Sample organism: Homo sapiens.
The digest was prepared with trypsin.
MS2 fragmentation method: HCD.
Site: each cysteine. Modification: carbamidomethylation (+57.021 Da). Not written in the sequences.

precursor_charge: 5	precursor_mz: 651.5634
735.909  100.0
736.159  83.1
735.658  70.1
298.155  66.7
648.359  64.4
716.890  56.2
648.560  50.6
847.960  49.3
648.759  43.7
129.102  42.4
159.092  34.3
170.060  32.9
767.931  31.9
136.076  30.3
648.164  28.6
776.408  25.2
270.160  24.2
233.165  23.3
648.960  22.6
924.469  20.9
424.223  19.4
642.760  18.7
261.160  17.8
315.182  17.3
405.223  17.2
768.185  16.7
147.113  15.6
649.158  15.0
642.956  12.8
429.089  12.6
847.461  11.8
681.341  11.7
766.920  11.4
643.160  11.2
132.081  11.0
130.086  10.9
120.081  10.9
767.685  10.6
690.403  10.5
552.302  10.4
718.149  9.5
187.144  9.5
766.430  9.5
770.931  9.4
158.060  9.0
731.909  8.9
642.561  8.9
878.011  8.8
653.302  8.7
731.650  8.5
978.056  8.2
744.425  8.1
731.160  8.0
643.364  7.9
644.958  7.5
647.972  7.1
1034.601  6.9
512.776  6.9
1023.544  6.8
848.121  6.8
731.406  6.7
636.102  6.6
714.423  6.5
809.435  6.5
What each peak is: 147.113 y1 +K, 552.302 y4 +YLE, 681.341 y5 +E, 809.435 y6 +K, 405.223 y6++, 924.469 y7 +D, 1023.544 y8 +V, 847.461 y21+++, 315.182 b2 +WK, 714.423 b6, 978.056 b17++, 1034.601 b18++ +L, 744.425 b19+++ +Y, 129.102 y1-H2O, 130.086 y1-NH3, 298.155 b2-NH3, 648.164 precursor-NH3^5, 136.076 immonium Y, 159.092 immonium W, 648.359 precursor-NH3^5 13C, 648.560 precursor-NH3^5 13C2, 648.759 precursor-NH3^5 13C3
Putative peptide: WKASLKSEKTVRQLLGELYVDKEYLEK
Estimated confidence: 90%
Elemental formula: C149H241N37O44; Matched intensity: 38%; Backbone bonds with an ion: 10 of 26; Species: Homo sapiens; Observed mass: 3252.781 Da; Order not shown by the fragments: W1-K2, A3-K6, S7-E17, Y24-E26